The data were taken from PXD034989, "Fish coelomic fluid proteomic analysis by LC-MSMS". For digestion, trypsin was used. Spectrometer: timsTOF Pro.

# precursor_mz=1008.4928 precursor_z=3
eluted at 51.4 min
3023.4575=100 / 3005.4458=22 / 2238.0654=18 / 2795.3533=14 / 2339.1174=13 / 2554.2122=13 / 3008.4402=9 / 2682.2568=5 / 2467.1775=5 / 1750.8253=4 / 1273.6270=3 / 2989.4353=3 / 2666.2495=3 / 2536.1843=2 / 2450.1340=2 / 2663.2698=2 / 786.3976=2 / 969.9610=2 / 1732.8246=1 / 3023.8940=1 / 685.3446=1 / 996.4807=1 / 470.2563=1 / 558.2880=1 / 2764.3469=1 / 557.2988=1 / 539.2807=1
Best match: EVLQSQTPTTYHHLDPNTGQLLTC[Carbamidomethyl]NR
Est. probability: 0.90
Modifications: carbamidomethylation on C24
Theoretical neutral mass: 3022.4567 Da
Precursor error: -0.0 ppm
Backbone bonds with an ion: 8 of 25
Protein: Tumor necrosis factor receptor superfamily member 11B-like (LOC115182468, A0A674B0Y2)
Observed mass: 3022.457 Da
Order not fixed by the main ion series: E1-V2, P8-T10, Y11-D15, P16-R26
Explained peaks: 470.26 is b4, 539.28 is b5-H2O, 557.30 is b5, 685.34 is b6, 786.40 is b7, 969.96 is y16²⁺, 1273.63 is y11, 1732.82 is b15-H2O, 1750.83 is b15, 2238.07 is y19, 2339.12 is y20, 2450.13 is y21-NH3, 2467.18 is y21, 2536.18 is y22-H2O, 2554.21 is y22, 2682.26 is y23, 2795.35 is y24, 3023.46 is parent